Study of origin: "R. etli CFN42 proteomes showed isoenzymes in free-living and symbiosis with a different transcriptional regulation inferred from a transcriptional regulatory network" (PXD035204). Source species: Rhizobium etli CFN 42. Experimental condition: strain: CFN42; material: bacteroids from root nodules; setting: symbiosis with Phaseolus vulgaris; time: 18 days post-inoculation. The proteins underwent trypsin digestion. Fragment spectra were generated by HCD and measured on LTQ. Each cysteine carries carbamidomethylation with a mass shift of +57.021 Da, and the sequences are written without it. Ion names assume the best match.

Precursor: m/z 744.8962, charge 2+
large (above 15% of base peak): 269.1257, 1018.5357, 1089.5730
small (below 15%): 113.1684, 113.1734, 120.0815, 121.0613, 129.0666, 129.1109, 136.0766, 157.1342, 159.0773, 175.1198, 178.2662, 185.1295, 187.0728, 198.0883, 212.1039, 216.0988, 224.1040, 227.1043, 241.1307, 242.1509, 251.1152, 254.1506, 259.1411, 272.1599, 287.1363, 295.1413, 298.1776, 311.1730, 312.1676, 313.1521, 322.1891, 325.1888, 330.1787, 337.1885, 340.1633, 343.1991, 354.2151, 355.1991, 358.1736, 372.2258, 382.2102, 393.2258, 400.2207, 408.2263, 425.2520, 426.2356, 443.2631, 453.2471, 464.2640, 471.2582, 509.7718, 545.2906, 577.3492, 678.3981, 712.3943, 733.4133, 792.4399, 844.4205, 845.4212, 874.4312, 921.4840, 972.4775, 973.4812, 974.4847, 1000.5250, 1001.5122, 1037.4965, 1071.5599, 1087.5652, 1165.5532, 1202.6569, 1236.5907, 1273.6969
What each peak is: 175.1198 = y(1) +R; 322.1891 = y(2) +F; 393.2258 = y(3) +A; 464.2640 = y(4) +A; 577.3492 = y(5) +I; 678.3981 = y(6) +T; 792.4399 = y(7) +N; 921.4840 = y(8) +E; 1018.5357 = y(9) +P; 509.7718 = y(9)++; 1089.5730 = y(10) +A; 545.2906 = y(10)++; 1202.6569 = y(11) +I; 1273.6969 = y(12) +A; 129.0666 = b(2) +GA; 216.0988 = b(3) +S; 287.1363 = b(4) +A; 400.2207 = b(5) +I; 471.2582 = b(6) +A; 1000.5250 = y(9)-H2O; 1001.5122 = y(9)-NH3; 1071.5599 = y(10)-H2O; 198.0883 = b(3)-H2O; 269.1257 = b(4)-H2O; 382.2102 = b(5)-H2O; 453.2471 = b(6)-H2O; 259.1411 = a(4); 372.2258 = a(5); 443.2631 = a(6); 157.1342 = int(AI-CO); 159.0773 = int(AS); 185.1295 = int(AI); 227.1043 = int(PE); 254.1506 = int(SAI-H2O); 272.1599 = int(SAI); 343.1991 = int(ASAI); 120.0815 = imm. F
ID: GASAIAPENTIAAFR, 0.99
PTMs: none; Formula: C65H105N19O21; Precursor mass error: +3.1 ppm; Backbone bonds with an ion: 13 of 14; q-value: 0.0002; Source protein: Glycerophosphoryldiester phosphodiesterase protein (ugpQ, Q2K1C7); Organism: Rhizobium etli; Residues whose order the peaks leave open: G1-A2